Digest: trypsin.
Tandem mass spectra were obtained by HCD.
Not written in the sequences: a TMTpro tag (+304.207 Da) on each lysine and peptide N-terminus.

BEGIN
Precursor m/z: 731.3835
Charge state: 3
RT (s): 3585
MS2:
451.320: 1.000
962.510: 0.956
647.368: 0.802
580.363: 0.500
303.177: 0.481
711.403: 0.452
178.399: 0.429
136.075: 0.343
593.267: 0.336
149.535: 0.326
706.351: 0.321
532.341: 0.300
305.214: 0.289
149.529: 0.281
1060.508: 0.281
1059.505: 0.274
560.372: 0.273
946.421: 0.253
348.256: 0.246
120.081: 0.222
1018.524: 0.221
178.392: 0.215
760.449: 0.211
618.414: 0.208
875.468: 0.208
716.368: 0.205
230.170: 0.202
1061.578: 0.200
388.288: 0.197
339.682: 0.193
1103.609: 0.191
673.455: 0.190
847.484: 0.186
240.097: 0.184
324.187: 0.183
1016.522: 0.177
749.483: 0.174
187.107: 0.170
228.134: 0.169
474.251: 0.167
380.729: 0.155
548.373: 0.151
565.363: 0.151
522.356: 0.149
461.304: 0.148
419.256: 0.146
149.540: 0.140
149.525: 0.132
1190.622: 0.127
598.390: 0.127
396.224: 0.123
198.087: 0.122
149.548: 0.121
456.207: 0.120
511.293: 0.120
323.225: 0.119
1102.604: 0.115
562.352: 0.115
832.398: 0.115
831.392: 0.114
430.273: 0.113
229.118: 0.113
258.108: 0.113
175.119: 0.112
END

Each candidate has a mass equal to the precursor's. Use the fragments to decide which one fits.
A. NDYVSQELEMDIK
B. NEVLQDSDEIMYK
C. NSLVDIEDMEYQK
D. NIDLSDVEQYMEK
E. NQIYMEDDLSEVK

Option: D; peptide: NIDLSDVEQYMEK. Matched b and y ions by option: 2 for A, 4 for B, 3 for C, 11 for D and 2 for E.

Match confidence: very strong
Marked peaks: [(451.320, "y1 +K"), (580.363, "y2 +E"), (711.403, "y3 +M"), (419.256, "b1 +N"), (532.341, "b2 +I"), (647.368, "b3 +D"), (760.449, "b4 +L"), (847.484, "b5 +S"), (962.510, "b6 +D"), (1061.578, "b7 +V"), (1190.622, "b8 +E"), (562.352, "y2-H2O"), (136.075, "imm Y"), (305.214, "cleaved tag")]